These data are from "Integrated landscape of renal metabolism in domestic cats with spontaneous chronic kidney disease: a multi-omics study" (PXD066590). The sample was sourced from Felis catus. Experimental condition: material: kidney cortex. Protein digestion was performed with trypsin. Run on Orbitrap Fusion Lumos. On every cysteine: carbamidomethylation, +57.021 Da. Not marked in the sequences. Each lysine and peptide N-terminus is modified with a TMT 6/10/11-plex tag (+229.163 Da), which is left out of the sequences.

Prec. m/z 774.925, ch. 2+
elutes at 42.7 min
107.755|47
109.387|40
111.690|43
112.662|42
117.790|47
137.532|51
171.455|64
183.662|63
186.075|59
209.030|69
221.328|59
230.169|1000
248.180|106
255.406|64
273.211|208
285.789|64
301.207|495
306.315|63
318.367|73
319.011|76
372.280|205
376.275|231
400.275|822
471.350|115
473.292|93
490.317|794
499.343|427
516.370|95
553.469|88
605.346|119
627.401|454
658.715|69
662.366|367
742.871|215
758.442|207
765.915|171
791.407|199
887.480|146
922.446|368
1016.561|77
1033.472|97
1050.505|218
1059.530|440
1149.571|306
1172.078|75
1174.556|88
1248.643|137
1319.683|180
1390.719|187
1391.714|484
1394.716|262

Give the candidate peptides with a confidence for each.
AVVQMEGDNK, very high

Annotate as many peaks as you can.
y1 = 376.275, y2 = 490.317, y3 = 605.346, y4 = 662.366, y5 = 791.407, y6 = 922.446, y7 = 1050.505, y8 = 1149.571, y9 = 1248.643, b1 = 301.207, b2 = 400.275, b3 = 499.343, b4 = 627.401, b5 = 758.442, b6 = 887.480, b8 = 1059.530, y2-NH3 = 473.292, y7-NH3 = 1033.472, a1 = 273.211, a2 = 372.280, a3 = 471.350, parent-H2O++ = 765.915, tag ion = 230.169

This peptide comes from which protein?
Fatty acid-binding protein, liver (FABP1, A0ABI7W134), residues 91 to 100.

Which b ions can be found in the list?
b1, b2, b3, b4, b5, b6 and b8.